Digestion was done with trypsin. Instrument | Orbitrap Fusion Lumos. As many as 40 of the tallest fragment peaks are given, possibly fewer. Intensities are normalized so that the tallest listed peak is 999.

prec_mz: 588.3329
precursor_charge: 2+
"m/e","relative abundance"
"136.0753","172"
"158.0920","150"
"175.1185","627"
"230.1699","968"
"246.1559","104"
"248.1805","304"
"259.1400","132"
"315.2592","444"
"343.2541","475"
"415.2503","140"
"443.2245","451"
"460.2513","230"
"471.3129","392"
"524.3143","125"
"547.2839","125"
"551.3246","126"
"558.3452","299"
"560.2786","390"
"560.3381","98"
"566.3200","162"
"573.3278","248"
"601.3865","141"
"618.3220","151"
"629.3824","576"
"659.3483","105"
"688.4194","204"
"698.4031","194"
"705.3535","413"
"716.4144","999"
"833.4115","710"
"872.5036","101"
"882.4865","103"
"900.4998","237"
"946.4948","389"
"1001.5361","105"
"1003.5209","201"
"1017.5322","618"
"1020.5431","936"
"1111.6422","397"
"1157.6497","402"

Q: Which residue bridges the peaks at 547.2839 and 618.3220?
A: Observed 71.0381, residue mass 71.0371, matched to alanine (A).

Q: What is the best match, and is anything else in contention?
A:
1) [+229.1629]-LQSASPSTR (confident, 99%)

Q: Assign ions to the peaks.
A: y1+ 175.1185; y4+ 460.2513; y5+ 547.2839; y6+ 618.3220; y7+ 705.3535; y8+ 833.4115; b1+ 343.2541; b2+ 471.3129; b3+ 558.3452; b4+ 629.3824; b5+ 716.4144; b7+ 900.4998; y1-NH3+ 158.0920; y2-NH3+ 259.1400; y4-NH3+ 443.2245; b5-H2O+ 698.4031; b7-H2O+ 882.4865; a1+ 315.2592; a4+ 601.3865; a5+ 688.4194; a7+ 872.5036; whole tag 230.1699

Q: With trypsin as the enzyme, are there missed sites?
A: The peptide contains none.

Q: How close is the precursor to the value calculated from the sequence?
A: The calculated value is m/z 588.3327, and the resulting error is +0.3 ppm.